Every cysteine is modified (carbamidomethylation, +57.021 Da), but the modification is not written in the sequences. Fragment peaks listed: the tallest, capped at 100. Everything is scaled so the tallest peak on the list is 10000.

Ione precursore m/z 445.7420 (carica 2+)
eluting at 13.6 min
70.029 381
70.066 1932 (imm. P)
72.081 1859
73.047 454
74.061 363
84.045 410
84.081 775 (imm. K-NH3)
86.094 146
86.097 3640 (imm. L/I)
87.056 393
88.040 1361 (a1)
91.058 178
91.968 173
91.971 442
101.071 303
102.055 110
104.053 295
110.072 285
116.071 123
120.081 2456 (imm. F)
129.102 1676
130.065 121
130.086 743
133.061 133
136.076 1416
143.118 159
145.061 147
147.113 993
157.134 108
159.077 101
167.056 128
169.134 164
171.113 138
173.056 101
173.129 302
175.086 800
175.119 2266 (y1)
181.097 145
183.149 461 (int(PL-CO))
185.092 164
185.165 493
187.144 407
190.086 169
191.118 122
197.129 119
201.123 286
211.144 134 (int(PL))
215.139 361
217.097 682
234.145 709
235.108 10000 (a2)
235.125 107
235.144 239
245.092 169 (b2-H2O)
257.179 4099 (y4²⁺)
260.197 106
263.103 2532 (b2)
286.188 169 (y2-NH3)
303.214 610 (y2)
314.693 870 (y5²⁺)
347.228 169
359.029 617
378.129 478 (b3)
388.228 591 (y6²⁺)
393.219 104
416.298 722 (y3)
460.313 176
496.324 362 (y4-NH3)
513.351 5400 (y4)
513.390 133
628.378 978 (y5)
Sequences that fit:
1) DFDPLKR, 99%
Formula: C40H63N11O12 | Calculated mass: 889.4658 Da | Cleavages seen: 6 of 6 | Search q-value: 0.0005 | Neutral mass: 889.469 Da

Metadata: The proteins were cleaved with trypsin. Setup: Q Exactive, HCD.